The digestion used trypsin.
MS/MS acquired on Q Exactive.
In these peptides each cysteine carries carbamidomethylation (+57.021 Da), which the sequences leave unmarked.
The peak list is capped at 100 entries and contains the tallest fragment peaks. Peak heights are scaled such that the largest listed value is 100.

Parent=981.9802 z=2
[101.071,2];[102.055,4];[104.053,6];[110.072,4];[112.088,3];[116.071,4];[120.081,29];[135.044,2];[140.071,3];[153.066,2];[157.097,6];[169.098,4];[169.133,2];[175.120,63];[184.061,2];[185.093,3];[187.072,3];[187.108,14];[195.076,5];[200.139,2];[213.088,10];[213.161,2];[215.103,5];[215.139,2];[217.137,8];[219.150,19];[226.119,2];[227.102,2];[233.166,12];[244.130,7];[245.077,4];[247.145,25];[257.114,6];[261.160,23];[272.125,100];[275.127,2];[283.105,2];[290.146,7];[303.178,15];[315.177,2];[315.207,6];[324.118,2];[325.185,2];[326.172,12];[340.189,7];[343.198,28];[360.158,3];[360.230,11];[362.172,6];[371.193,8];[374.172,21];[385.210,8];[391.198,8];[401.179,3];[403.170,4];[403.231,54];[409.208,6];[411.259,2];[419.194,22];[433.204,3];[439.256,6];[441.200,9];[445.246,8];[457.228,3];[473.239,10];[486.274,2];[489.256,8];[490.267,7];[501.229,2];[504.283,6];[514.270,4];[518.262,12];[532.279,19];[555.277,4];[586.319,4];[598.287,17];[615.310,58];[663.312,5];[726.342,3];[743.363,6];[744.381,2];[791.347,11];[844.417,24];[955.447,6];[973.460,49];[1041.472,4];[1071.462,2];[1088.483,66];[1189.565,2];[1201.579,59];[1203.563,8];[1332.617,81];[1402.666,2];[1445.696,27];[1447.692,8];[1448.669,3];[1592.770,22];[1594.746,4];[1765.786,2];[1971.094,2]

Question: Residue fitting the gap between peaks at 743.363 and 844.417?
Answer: It works out to 101.054, which fits threonine (T) (residue mass 101.048).

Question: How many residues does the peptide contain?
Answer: 17 residues long.

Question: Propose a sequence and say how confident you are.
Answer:
1) VGDVFLMLDETQPDLDR 0.99

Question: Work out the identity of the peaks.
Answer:
m/z 101.071: Q immonium
m/z 102.055: E immonium
m/z 104.053: M immonium
m/z 112.088: R-17 immonium
m/z 120.081: F immonium
m/z 157.097: b2
m/z 175.120: y1
m/z 185.093: int(PD-28)
m/z 187.108: int(DV-28)
m/z 213.088: int(PD)
m/z 215.103: int(DV)
m/z 219.150: int(VF-28)
m/z 226.119: int(QP)
m/z 233.166: int(FL-28)
m/z 244.130: a3
m/z 245.077: int(DE)
m/z 247.145: int(VF)
m/z 261.160: int(FL)
m/z 272.125: b3
m/z 290.146: y2
m/z 326.172: int(PDL)
m/z 343.198: a4
m/z 360.158: int(MLD)
m/z 360.230: int(VFL)
m/z 362.172: int(DVF)
m/z 371.193: b4
m/z 403.231: y3
m/z 419.194: int(GDVF)
m/z 441.200: int(PDLD)
m/z 490.267: a5
m/z 501.229: y4-17
m/z 518.262: b5
m/z 598.287: y5-17
m/z 615.310: y5
m/z 726.342: y6-17
m/z 743.363: y6
m/z 744.381: b7-18
m/z 844.417: y7
m/z 955.447: y8-18
m/z 973.460: y8
m/z 1071.462: y9-17
m/z 1088.483: y9
m/z 1201.579: y10
m/z 1332.617: y11
m/z 1445.696: b13
m/z 1592.770: y13